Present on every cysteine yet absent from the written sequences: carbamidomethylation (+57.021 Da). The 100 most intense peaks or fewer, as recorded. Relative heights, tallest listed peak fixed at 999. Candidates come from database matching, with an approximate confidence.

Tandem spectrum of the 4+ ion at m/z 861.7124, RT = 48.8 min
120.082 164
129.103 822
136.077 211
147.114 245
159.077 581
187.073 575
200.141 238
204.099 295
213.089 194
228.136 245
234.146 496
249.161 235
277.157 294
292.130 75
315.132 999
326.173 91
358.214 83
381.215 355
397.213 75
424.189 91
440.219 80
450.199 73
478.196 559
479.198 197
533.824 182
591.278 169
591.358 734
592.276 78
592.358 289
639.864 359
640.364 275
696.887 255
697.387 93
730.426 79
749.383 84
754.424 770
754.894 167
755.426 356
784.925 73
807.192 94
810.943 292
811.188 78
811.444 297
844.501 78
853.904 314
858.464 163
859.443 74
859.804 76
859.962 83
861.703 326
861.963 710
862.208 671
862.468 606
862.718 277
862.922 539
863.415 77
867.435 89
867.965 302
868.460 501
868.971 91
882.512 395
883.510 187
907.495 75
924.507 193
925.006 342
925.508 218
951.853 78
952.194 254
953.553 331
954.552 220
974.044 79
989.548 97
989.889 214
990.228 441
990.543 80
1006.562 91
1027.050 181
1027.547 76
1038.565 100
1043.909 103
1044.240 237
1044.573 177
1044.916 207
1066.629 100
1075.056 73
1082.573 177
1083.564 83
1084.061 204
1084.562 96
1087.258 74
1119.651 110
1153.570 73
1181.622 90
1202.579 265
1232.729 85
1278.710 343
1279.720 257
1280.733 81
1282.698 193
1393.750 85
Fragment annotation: [(315.13, "b3"), (129.10, "y1-H2O"), (754.42, "y6"), (591.36, "y5"), (159.08, "a2"), (187.07, "b2"), (478.20, "b4"), (868.46, "y15++ 13C"), (234.15, "y2"), (990.23, "y26+++ 13C2"), (882.51, "y7"), (639.86, "y11++"), (755.43, "y6 13C"), (381.22, "y3"), (1278.71, "y11"), (925.01, "y16++ 13C"), (953.55, "y8"), (867.97, "y15++"), (811.44, "y14++ 13C"), (277.16, "int. YL"), (810.94, "y14++"), (592.36, "y5 13C"), (640.36, "y11++ 13C"), (1279.72, "y11 13C"), (696.89, "y12++"), (952.19, "y25+++ 13C"), (147.11, "y1"), (228.14, "int. LN"), (200.14, "int. AK"), (1044.24, "y27+++ 13C"), (249.16, "int. YL-CO"), (954.55, "y8 13C"), (925.51, "y16++ 13C2"), (989.89, "y26+++ 13C"), (136.08, "Imm-Y"), (1044.92, "y27+++ 13C3"), (479.20, "b4 13C"), (213.09, "int. PD"), (924.51, "y16++"), (883.51, "y7 13C"), (533.82, "y9++"), (1044.57, "y27+++ 13C2"), (591.28, "b5"), (120.08, "Imm-F"), (1043.91, "y27+++"), (1066.63, "y9"), (1038.57, "y18++"), (989.55, "y26+++"), (697.39, "y12++ 13C"), (326.17, "int. PDL"), (867.44, "b7"), (749.38, "b13++"), (358.21, "int. PLF"), (1280.73, "y11 13C2"), (440.22, "int. YLY"), (974.04, "y17++"), (951.85, "y25+++"), (592.28, "b5 13C"), (859.80, "y23+++"), (397.21, "int. PDLA"), (292.13, "int. QY"), (859.44, "y15-NH3++"), (450.20, "a4"), (1075.06, "b19-NH3++")]
Proposed sequence: DAQYLYLKGTKSEVLNIDNPDLAKYPLFSK 99%
Mods: none | Cleavages seen: 20 of 29 | Protein match: tRNA wybutosine-synthesizing protein 5 (TYW5, A2RUC4) | Protein positions: 184-213 | Species: Homo sapiens | Neutral mass: 3442.820 Da | Order not shown by the fragments: D1-A2, Y6-L7, K8-S12, I17-D18, P20-D21, P26-L27

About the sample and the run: The sample was obtained from Homo sapiens. The proteins underwent trypsin digestion. Acquired with HCD fragmentation.